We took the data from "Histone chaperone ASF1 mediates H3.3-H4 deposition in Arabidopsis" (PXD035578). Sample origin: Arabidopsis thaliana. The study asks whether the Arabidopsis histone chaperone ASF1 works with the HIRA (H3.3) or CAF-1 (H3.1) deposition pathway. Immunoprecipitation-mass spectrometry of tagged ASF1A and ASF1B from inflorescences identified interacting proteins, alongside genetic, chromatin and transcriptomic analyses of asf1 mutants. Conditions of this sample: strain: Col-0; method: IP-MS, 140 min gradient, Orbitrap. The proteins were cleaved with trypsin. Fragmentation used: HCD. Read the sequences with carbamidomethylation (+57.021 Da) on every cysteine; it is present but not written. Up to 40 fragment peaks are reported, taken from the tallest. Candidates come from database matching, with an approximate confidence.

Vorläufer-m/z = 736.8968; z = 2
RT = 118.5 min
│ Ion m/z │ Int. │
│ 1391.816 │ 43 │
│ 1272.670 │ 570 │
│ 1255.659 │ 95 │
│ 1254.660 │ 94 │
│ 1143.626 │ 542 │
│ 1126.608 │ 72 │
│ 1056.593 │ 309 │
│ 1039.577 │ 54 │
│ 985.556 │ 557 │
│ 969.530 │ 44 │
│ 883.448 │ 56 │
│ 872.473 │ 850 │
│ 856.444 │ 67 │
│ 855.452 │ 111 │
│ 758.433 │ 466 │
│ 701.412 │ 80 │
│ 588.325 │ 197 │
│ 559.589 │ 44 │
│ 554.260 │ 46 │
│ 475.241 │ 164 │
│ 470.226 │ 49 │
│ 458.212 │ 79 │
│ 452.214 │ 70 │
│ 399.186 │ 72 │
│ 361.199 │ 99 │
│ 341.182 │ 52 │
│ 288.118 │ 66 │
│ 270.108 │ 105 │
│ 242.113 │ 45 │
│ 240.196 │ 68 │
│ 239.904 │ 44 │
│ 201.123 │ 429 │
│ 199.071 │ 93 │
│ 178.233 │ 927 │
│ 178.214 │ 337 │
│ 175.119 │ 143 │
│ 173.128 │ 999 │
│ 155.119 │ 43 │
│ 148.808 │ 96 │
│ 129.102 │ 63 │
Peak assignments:
- 175.12: y1
- 361.20: y2
- 475.24: y3
- 588.33: y4
- 701.41: y5
- 758.43: y6
- 872.47: y7
- 985.56: y8
- 1056.59: y9
- 1143.63: y10
- 1272.67: y11
- 201.12: b2
- 458.21: y3-17
- 855.45: y7-17
- 1039.58: y9-17
- 1126.61: y10-17
- 1254.66: y11-18
- 399.19: b4-18
- 470.23: b5-18
- 173.13: a2
- 270.11: internal ESA-18
- 288.12: internal ESA
- 1255.66: y11-18+i
Candidate: TVESALNGLINWR
ID confidence: near certain, 99%
Precursor error: +0.5 ppm
Bonds covered: 11 of 12
Neutral mass: 1471.779 Da